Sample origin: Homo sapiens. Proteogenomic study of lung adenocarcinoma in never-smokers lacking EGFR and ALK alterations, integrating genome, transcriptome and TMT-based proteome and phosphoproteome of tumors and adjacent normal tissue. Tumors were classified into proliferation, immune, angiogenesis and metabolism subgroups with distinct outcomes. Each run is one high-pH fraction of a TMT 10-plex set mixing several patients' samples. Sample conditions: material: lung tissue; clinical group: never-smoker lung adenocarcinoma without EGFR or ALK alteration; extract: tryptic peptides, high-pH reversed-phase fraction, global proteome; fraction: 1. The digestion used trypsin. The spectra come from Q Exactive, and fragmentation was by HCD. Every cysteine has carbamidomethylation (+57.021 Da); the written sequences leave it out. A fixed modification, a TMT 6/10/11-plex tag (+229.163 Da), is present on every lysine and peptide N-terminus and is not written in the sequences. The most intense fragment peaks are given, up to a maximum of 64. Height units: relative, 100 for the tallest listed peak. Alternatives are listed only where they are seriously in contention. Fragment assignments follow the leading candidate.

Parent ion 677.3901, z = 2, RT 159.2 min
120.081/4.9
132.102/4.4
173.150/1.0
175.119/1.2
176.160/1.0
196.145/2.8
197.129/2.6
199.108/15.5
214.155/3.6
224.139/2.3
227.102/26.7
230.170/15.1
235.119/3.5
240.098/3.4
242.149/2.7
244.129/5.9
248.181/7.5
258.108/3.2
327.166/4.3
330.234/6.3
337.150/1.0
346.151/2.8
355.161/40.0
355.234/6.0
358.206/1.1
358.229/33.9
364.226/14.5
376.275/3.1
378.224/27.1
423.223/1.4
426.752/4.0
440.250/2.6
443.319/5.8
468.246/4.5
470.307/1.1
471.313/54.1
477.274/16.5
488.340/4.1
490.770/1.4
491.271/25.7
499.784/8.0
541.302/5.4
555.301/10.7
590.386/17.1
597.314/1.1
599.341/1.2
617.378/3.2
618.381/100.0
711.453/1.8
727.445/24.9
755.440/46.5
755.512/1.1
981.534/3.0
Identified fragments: [(132.102, "y1"), (599.341, "y5"), (358.229, "b1"), (471.313, "b2"), (618.381, "b3"), (755.440, "b4"), (378.224, "b4^2"), (426.752, "b5^2"), (981.534, "b6"), (491.271, "b6^2"), (555.301, "b7^2"), (355.234, "y3-H2O"), (330.234, "a1"), (443.319, "a2"), (590.386, "a3"), (727.445, "a4"), (199.108, "int PE-CO"), (214.155, "int QL-CO"), (227.102, "int PE"), (235.119, "int HP"), (240.098, "int EQ-H2O"), (242.149, "int QL"), (258.108, "int EQ"), (337.150, "int PEQ-H2O"), (355.161, "int PEQ"), (468.246, "int PEQL"), (120.081, "imm. F"), (230.170, "tag ion")]
Match: QLFHPEQLI - moderate; or QIFHPEQLI - very weak
I/L variants: identical fragment masses.
Neutral mass: 1352.766 Da